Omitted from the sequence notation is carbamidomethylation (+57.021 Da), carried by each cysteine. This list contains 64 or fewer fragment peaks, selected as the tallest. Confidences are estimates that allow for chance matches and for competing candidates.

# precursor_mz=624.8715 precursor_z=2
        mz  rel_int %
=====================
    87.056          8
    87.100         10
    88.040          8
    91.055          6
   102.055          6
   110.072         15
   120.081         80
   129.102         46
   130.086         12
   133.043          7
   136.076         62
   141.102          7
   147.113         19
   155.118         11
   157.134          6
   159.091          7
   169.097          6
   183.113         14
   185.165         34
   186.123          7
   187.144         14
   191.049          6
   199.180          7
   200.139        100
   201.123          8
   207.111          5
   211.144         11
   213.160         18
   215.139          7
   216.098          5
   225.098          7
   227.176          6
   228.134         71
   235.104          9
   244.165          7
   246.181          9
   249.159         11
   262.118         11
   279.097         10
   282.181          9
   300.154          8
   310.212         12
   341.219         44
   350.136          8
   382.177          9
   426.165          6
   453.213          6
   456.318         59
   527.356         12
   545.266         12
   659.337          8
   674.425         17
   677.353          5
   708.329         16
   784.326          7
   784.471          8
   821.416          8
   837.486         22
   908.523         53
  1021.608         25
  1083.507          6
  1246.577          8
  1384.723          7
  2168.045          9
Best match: NLIAYFAPLVK
ID confidence: 99%
Competing matches: none found
Calculated monoisotopic mass: 1247.7278 Da | Backbone bonds with an ion: 8 of 10 | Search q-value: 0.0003 | Taxon: Nematostella vectensis | Neutral mass: 1247.728 Da
Marked peaks: [(147.11, "y1+"), (246.18, "y2+"), (456.32, "y4+"), (527.36, "y5+"), (674.43, "y6+"), (837.49, "y7+"), (908.52, "y8+"), (1021.61, "y9+"), (228.13, "b2+"), (341.22, "b3+"), (129.10, "y1-H2O+"), (130.09, "y1-NH3+"), (87.06, "a1+"), (200.14, "a2+"), (141.10, "AP-CO internal"), (169.10, "AP internal"), (185.17, "LV-CO internal"), (199.18, "LI-CO internal"), (211.14, "PL internal"), (213.16, "LV internal"), (227.18, "LI internal"), (282.18, "APL internal"), (310.21, "PLV internal"), (382.18, "AYF internal"), (453.21, "AYFA internal"), (120.08, "immonium F"), (136.08, "immonium Y")]

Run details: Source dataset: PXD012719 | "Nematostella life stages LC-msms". Taxon: Nematostella vectensis. Peptides were produced with trypsin as the protease. The experiment used Q Exactive as its mass spectrometer. These are deconvoluted peaks, so an ion of higher charge, the precursor included, can appear at its 1+ m/z.